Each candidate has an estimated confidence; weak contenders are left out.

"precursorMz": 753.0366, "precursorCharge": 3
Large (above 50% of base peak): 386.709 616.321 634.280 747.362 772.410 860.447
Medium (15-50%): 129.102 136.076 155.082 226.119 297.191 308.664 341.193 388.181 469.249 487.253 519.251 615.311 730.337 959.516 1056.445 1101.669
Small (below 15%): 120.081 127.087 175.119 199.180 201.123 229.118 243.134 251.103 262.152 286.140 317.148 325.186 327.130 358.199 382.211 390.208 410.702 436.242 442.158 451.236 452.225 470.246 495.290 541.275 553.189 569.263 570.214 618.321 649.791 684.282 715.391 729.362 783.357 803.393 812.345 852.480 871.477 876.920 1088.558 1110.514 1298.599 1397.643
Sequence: TSQAVQDPNDLEVLIDEQSR
Match probability: 99%
Mods: none | Elemental formula: C93H153N27O38 | Theoretical neutral mass: 2256.0870 Da | Precursor error: +0.4 ppm | Bond coverage: 15 of 19 | From protein: Melanoma-associated antigen E2 (MAGEE2, Q8TD90) | Residues: 58-77 | Organism: Homo sapiens | Measured neutral mass: 2256.088 Da | Order not shown by the fragments: T1-Q3, P8-D10
Annotated peaks: y6 747.362, y5 634.280, y7 860.447, y8 959.516, y4 519.251, b4 388.181, b5 487.253, b5-18 469.249, b6 615.311, b10 1056.445, b7 730.337, internal-DPN 327.130, y9 1088.558, b12 1298.599, internal-DL 229.118, y3 390.208, b3 317.148, internal-DPND 442.158, internal-LE 243.134, internal-DL-28 201.123, y15-18^2 876.920, y1 175.119, y6-18 729.362, y2 262.152, b13 1397.643

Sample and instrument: Sample species: Homo sapiens. Fragmentation was done with HCD.